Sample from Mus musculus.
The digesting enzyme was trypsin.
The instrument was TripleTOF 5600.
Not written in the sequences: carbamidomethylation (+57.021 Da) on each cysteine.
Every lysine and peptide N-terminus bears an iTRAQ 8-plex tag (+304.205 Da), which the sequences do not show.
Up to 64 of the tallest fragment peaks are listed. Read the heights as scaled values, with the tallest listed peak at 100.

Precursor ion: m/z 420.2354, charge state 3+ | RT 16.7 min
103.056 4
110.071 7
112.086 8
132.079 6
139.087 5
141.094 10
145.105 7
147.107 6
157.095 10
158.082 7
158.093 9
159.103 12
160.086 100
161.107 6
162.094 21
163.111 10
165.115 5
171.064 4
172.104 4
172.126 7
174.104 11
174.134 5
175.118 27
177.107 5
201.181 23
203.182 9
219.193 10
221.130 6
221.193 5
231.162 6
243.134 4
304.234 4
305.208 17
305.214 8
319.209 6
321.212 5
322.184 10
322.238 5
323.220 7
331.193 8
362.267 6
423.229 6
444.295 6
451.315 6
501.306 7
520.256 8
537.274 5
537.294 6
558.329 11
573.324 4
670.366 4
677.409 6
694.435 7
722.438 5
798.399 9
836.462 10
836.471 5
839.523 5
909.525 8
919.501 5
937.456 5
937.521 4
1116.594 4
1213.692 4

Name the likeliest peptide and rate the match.
1. RGGFNTFR: very strong

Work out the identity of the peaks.
112.086 [imm R-NH3] | 158.093 [y1-NH3] | 175.118 [y1] | 231.162 [b1²⁺] | 305.214 [whole tag] | 322.184 [y2] | 423.229 [y3] | 501.306 [b2-NH3] | 520.256 [y4-NH3] | 537.274 [y4] | 558.329 [b3-NH3] | 694.435 [a4] | 722.438 [b4] | 798.399 [y7] | 836.471 [b5] | 909.525 [a6] | 919.501 [b6-H2O] | 937.521 [b6]

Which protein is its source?
Probable ATP-dependent RNA helicase DDX5 (Ddx5, Q61656), residues 502 to 509.